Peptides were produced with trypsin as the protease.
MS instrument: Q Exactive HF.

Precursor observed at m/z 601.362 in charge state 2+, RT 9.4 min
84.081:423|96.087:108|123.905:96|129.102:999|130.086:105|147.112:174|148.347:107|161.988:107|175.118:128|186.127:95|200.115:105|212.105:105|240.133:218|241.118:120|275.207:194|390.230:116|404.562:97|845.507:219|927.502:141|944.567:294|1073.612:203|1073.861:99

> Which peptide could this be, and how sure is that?
#1 KEVTLLQDKK (99%)

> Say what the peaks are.
84.081 immonium K-NH3, 129.102 y1-H2O, 130.086 y1-NH3, 147.112 y1, 240.133 b2-H2O, 241.118 b2-NH3, 275.207 y2, 390.230 y3, 845.507 y7, 927.502 b8, 944.567 y8, 1073.612 y9

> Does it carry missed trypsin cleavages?
2 left uncut: after K1 and K9.

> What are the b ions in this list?
b8.